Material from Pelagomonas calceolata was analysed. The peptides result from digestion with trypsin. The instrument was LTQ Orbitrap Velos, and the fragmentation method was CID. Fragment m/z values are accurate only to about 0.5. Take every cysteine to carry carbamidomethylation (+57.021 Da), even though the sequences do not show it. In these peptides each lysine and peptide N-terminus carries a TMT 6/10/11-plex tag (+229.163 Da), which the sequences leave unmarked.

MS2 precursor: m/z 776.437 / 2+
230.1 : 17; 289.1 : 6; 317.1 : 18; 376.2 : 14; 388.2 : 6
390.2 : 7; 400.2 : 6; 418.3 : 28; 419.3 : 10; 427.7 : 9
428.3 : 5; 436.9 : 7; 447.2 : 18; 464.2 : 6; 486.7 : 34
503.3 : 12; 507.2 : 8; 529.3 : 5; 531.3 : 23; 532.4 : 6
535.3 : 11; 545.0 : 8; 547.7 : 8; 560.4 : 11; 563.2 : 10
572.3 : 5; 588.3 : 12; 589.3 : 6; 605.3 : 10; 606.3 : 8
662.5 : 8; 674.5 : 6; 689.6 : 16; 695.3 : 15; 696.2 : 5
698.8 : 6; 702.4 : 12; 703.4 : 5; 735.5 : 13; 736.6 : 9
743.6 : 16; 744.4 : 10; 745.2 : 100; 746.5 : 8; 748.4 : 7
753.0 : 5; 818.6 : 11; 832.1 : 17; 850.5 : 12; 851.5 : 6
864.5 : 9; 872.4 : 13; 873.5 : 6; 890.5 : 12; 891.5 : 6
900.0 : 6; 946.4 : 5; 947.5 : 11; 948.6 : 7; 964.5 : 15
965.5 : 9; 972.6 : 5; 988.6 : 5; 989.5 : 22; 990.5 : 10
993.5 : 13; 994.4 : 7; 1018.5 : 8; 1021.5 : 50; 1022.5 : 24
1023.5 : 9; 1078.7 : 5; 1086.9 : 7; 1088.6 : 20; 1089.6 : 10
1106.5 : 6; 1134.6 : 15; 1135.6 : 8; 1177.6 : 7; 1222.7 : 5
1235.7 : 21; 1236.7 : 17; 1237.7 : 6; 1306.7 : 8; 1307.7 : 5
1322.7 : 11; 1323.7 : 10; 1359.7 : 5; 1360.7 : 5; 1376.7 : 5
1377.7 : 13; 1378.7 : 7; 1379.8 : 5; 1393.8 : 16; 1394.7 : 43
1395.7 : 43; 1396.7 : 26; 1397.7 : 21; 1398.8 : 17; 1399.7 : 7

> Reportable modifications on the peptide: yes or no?
The answer is no.

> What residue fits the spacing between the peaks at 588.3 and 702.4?
Spacing 114.1 -> asparagine (N), residue mass 114.0.

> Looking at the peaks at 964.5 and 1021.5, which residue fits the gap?
gap=57.0; residue=glycine (G); residue mass=57.0

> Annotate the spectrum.
ion	m/z
a1	289.1
y3 or b1	317.1
a2	390.2
b2-H2O	400.2
b2	418.3
b2 isotope	419.3
y4-NH3	447.2
y4	464.2
a3	503.3
b3	531.3
b3 isotope	532.4
a4	560.4
y5	563.2
b4	588.3
b4 isotope	589.3
y6	662.5
a5	674.5
b5	702.4
b5 isotope	703.4
y8	850.5
y8 isotope	851.5
b7-H2O	872.4
b7	890.5
b7 isotope	891.5
y9-NH3	947.5
y9-NH3 isotope	948.6
y9	964.5
y9 isotope	965.5
b8-NH3	972.6
b8	989.5
b8 isotope	990.5
y10	1021.5
y10 isotope	1022.5
b9	1088.6
b9 isotope	1089.6
y11	1134.6
y11 isotope	1135.6
y12 or b10	1235.7
b11	1306.7
b11 isotope	1307.7
b12-H2O	1359.7
b12	1377.7
b12 isotope	1378.7

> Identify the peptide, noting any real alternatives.
* STIGNSTVVFAAR (firm, 99%)

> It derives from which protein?
Choline transporter-like protein (PECAL_4P08060, A0A8J2WYJ2), residues 470 to 482.

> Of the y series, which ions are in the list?
y4, y5, y6, y8, y9, y10 and y11.

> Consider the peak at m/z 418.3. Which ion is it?
The ion observed at m/z 418.3 is b2. It represents the first 2 residues (ST), charge 1+.